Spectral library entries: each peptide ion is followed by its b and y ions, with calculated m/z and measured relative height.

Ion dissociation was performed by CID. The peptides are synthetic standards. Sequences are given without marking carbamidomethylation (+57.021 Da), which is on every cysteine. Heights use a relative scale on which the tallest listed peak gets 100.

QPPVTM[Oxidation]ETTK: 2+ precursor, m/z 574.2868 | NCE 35
226.119/1 <b2>;
248.160/3 <y2>;
313.147/1 <y5^2>;
323.171/1 <b3>;
349.208/3 <y3>;
363.671/1 <y6^2>;
413.205/1 <y7^2>;
422.240/1 <b4>;
461.731/100 <y8^2>;
478.251/12 <y4>;
510.258/5 <y9^2>;
523.287/1 <b5>;
625.286/14 <y5>;
670.323/1 <b6>;
726.334/32 <y6>;
799.365/1 <b7>;
825.402/2 <y7>;
900.413/1 <b8>;
922.455/11 <y8>;
1001.461/2 <b9>;
1019.508/1 <y9>

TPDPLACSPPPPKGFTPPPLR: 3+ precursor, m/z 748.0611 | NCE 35
241.658/1 <y4^2>;
288.203/1 <y2>;
290.184/1 <y5^2>;
314.135/8 <b3>;
340.708/1 <y6^2>;
385.256/1 <y3>;
411.187/1 <b4>;
414.242/1 <y7^2>;
482.309/2 <y4>;
524.271/5 <b5>;
555.327/2 <y10^2>;
579.361/21 <y5>;
595.309/8 <b6>;
603.853/19 <y11^2>;
652.380/31 <y12^2>;
680.409/10 <y6>;
700.906/68 <y13^2>;
708.353/3 <b14^2>;
755.339/2 <b7>;
781.887/3 <b15^2>;
824.437/55 <y15^2>;
827.477/5 <y7>;
832.411/4 <b16^2>;
842.371/10 <b8>;
859.956/43 <y16^2>;
880.937/1 <b17^2>;
884.499/16 <y8>;
929.464/1 <b18^2>;
939.424/3 <b9>;
965.024/100 <y18^2>;
1012.594/2 <y9>;
1022.538/31 <y19^2>;
1034.532/1 <b20^2>;
1036.477/3 <b10>;
1071.064/1 <y20^2>;
1109.647/5 <y10>;
1133.530/1 <b11>;
1206.699/5 <y11>;
1303.752/3 <y12>;
1358.677/1 <b13>;
1400.805/3 <y13>;
1487.837/1 <y14>;
1562.767/1 <b15>;
1647.868/1 <y15>;
1663.815/1 <b16>

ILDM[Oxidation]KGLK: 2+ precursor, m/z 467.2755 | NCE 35
147.113/6 <y1>;
223.160/1 <y4^2>;
227.175/18 <b2>;
260.197/3 <y2>;
296.678/5 <y5^2>;
309.170/1 <b5^2>;
317.218/8 <y3>;
342.202/11 <b3>;
354.191/19 <y6^2>;
394.223/3 <b7^2>;
410.733/60 <y7^2>;
445.313/38 <y4>;
489.238/3 <b4>;
592.349/17 <y5>;
617.333/5 <b5>;
674.354/4 <b6>;
707.376/100 <y6>;
787.438/18 <b7>;
820.460/18 <y7>

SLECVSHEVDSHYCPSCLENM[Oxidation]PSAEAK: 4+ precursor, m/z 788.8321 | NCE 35
253.134/1 <y5^2>;
301.661/6 <y6^2>;
330.166/1 <b3>;
347.193/12 <y3>;
375.179/8 <y7^2>;
407.182/2 <b7^2>;
418.230/4 <y4>;
432.200/12 <y8^2>;
460.866/2 <b12^3>;
471.703/1 <b8^2>;
490.197/3 <b4>;
505.262/4 <y5>;
515.221/4 <b13^3>;
521.237/3 <b9^2>;
553.263/8 <y10^2>;
568.564/8 <b14^3>;
589.265/4 <b5>;
600.915/6 <b15^3>;
602.314/100 <y6>;
633.279/7 <y11^2>;
637.267/6 <y16^3>;
676.297/7 <b6>;
683.270/5 <b17^3>;
704.620/10 <y18^3>;
720.964/7 <b18^3>;
725.321/12 <y13^2>;
737.643/2 <y19^3>;
749.350/22 <y7>;
763.979/26 <b19^3>;
772.328/39 <b13^2>;
780.657/34 <y20^3>;
801.993/8 <b20^3>;
805.336/1 <y14^2>;
813.356/2 <b7>;
826.344/2 <y21^3>;
852.343/59 <b14^2>;
855.354/3 <y22^3>;
863.393/46 <y8>;
883.356/3 <b22^3>;
888.377/3 <y23^3>;
900.869/7 <b15^2>;
912.366/3 <b23^3>;
941.721/11 <y24^3>;
942.399/5 <b8>;
944.385/29 <b16^2>;
955.398/7 <y16^2>;
979.059/50 <b25^3>;
984.735/14 <y25^3>;
992.435/19 <y9>;
1002.738/10 <b26^3>;
1022.430/1 <y26^3>;
1024.401/70 <b17^2>;
1041.467/6 <b9>;
1056.427/4 <y18^2>;
1080.943/20 <b18^2>;
1105.519/6 <y10>;
1145.464/42 <b19^2>;
1156.494/4 <b10>;
1170.483/1 <y20^2>;
1202.486/15 <b20^2>;
1239.012/1 <y21^2>;
1243.526/1 <b11>;
1265.550/1 <y11>;
1276.003/23 <b21^2>;
1324.530/1 <b22^2>;
1352.582/2 <y12>;
1403.564/3 <b24^2>;
1449.635/1 <y13>;
1543.648/1 <b13>

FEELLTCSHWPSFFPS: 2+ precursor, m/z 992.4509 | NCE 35
277.118/1 <b2>;
350.171/18 <y3>;
406.161/4 <b3>;
497.239/1 <y4>;
519.245/4 <b4>;
546.251/1 <y9^2>;
559.253/1 <b9^2>;
584.271/1 <y5>;
626.266/1 <y10^2>;
632.329/5 <b5>;
652.292/1 <b10^2>;
676.790/1 <y11^2>;
681.324/20 <y6>;
700.819/2 <b11^2>;
733.332/5 <y12^2>;
733.377/5 <b6>;
744.335/3 <b12^2>;
789.874/3 <y13^2>;
867.404/14 <y7>;
893.407/5 <b7>;
980.439/2 <b8>;
1004.462/7 <y8>;
1091.495/15 <y9>;
1117.498/11 <b9>;
1251.525/15 <y10>;
1303.578/35 <b10>;
1352.573/22 <y11>;
1400.630/3 <b11>;
1465.657/7 <y12>;
1487.662/9 <b12>;
1578.741/3 <y13>;
1634.731/56 <b13>;
1707.784/1 <y14>;
1781.799/100 <b14>;
1836.826/1 <y15>

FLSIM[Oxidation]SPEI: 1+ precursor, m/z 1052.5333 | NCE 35
348.192/13 <b3>;
358.197/54 <y3>;
445.229/38 <y4>;
461.276/19 <b4>;
592.265/88 <y5>;
608.311/27 <b5>;
695.343/70 <b6>;
705.349/20 <y6>;
792.381/100 <y7>;
792.396/100 <b7>;
905.465/2 <y8>;
921.439/80 <b8>

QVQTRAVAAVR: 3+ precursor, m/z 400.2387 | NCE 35
173.116/1 <y3^2>;
175.119/3 <y1>;
208.634/11 <y4^2>;
228.134/5 <b2>;
258.169/6 <y5^2>;
274.187/9 <y2>;
293.687/1 <y6^2>;
307.174/1 <b5^2>;
342.693/7 <b6^2>;
345.224/26 <y3>;
356.193/2 <b3>;
371.738/21 <y7^2>;
392.227/6 <b7^2>;
416.262/100 <y4>;
422.262/59 <y8^2>;
427.746/4 <b8^2>;
457.241/1 <b4>;
463.264/2 <b9^2>;
486.291/81 <y9^2>;
512.799/2 <b10^2>;
515.330/13 <y5>;
535.825/6 <y10^2>;
586.367/6 <y6>;
613.342/1 <b5>;
684.379/2 <b6>;
783.447/1 <b7>